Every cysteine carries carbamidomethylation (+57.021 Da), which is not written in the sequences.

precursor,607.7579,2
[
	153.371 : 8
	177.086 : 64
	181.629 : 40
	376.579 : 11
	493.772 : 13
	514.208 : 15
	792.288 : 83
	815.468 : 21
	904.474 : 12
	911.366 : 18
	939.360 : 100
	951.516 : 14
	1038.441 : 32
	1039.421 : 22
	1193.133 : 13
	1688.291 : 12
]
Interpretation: HFNDYDFVSA (confidence 0.85)
Modified residues: none
Formula: C56H71N13O18
Mass error: -2.3 ppm
Explained intensity: 65%
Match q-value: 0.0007
Source protein: Protein disulfide-isomerase (PDI1, P17967)
Taxon: Saccharomyces cerevisiae
Neutral mass: 1213.501 Da
Termini: one end was not made by the enzyme
Residues whose order the peaks leave open: H1-D4, Y5-D6, S9-A10
Explained peaks: y2+ = 177.086; b4+ = 514.208; b6+ = 792.288; a7+ = 911.366; b7+ = 939.360; b8+ = 1038.441

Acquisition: Origin (species): Saccharomyces cerevisiae. Recorded for this sample: strain: BY4741; material: isolated vacuoles; genotype: wild type; time: stationary phase. The digestion used trypsin. Spectra were acquired by HCD fragmentation; the instrument was Orbitrap Eclipse.